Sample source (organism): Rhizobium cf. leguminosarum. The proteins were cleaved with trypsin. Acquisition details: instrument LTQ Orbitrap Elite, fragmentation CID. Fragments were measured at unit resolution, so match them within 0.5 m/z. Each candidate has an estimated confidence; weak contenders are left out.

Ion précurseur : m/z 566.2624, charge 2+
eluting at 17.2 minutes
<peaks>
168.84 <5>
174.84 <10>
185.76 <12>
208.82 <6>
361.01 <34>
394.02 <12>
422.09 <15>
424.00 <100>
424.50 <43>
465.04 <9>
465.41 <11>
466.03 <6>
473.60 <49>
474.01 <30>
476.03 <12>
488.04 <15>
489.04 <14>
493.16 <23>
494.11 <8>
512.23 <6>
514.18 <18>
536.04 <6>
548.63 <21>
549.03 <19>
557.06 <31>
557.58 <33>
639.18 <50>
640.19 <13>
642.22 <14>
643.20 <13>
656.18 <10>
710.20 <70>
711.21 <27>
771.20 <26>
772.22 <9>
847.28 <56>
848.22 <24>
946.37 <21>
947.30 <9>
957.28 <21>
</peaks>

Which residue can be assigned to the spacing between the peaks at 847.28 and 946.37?
The gap is 99.09, which matches valine (V), residue mass 99.07.

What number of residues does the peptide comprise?
10 residues.

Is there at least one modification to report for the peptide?
No.

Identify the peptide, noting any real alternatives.
GQVHAYDADR
Confidence: 99%
Other contenders: none in contention

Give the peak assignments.
b2-17 168.84 | y3 361.01 | a4 394.02 | b4 422.09 | y7(2+) 424.00 | y8(2+) 473.60 | y4 476.03 | b5 493.16 | b5 iso1 494.11 | prec-18(2+) 557.58 | y5 639.18 | y5 iso1 640.19 | b6 656.18 | y6 710.20 | y6 iso1 711.21 | b7 771.20 | b7 iso1 772.22 | y7 847.28 | y7 iso1 848.22 | y8 946.37 | y8 iso1 947.30 | b9 957.28

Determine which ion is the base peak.
At m/z 424.00: y7(2+), corresponding to the last 7 residues (HAYDADR), charge 2+.

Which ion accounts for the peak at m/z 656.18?
m/z 656.18, ion b6, the first 6 residues (GQVHAY), charge 1+.

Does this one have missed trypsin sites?
None were missed.